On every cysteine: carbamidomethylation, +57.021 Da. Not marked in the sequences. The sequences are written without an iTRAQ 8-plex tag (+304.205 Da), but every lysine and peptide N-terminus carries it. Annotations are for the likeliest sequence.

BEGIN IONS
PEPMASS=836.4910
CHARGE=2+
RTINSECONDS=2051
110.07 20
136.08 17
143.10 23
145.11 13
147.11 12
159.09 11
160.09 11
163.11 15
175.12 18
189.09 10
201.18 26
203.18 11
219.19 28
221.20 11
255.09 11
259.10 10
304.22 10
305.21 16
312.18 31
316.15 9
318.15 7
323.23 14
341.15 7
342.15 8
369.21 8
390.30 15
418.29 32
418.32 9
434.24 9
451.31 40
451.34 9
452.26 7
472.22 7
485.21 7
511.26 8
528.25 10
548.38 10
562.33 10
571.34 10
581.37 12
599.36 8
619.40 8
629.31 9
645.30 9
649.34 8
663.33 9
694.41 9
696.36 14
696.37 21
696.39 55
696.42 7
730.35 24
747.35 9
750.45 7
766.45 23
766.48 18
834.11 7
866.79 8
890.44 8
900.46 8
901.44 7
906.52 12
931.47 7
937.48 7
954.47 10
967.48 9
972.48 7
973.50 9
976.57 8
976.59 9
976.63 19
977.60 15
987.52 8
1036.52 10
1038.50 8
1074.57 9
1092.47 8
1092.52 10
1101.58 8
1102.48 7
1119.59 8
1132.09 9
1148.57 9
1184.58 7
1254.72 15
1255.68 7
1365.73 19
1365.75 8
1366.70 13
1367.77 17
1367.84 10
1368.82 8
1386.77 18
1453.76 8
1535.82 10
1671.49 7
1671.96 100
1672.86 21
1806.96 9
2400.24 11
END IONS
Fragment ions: y1 451.31, y4 766.48, y6 976.63, y8 1254.72, b2 581.37, b3 696.39, b5 906.52, a1 390.30, immonium Y 136.08
Suggested sequence: LYDPLPFAK (0.99)
Calculated mass: 1670.9857 Da
Mass error: -10.9 ppm
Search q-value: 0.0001
Order not shown by the fragments: P4-L5, P6-A8

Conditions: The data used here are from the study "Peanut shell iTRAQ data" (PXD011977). The analysed material came from Arachis hypogaea. The sample: run type: fraction series; material: shell; extract: high-pH reversed-phase peptide fraction; itraq channels: mixed treatment conditions. The protease here was trypsin. Spectra from TripleTOF 5600.